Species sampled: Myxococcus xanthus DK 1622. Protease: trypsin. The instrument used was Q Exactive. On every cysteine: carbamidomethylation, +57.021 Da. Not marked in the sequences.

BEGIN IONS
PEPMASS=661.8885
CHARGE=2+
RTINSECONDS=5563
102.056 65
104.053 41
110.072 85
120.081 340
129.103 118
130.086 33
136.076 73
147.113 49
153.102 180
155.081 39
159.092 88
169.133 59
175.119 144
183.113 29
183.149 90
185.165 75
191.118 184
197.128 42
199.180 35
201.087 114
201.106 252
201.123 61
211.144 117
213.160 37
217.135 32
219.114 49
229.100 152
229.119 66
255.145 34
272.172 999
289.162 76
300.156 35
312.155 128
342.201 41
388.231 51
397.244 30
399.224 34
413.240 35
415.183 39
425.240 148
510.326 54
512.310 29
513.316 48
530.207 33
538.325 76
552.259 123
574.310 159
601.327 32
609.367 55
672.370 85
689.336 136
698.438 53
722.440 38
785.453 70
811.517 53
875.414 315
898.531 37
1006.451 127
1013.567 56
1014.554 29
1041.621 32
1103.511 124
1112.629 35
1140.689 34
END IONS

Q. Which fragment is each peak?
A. 175.12 -> y1 | 272.17 -> y2 | 601.33 -> y5 | 672.37 -> y6 | 785.45 -> y7 | 898.53 -> y8 | 1013.57 -> y9 | 1112.63 -> y10 | 211.14 -> b2 | 425.24 -> b4 | 538.33 -> b5 | 722.44 -> b7 | 255.15 -> y2-NH3 | 183.15 -> a2 | 397.24 -> a4 | 510.33 -> a5 | 312.16 -> int(PVD) | 342.20 -> int(DLL) | 413.24 -> int(DLLA)

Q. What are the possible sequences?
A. {"LPVDLLALTDPR": 0.99}
Likely also present: AFPMWDWVGGR (2+), giving 219.11 -> b2 | 289.16 -> y3 | 388.23 -> y4 | 574.31 -> y5 | 689.34 -> y6 | 875.41 -> y7 | 1006.45 -> y8 | 1103.51 -> y9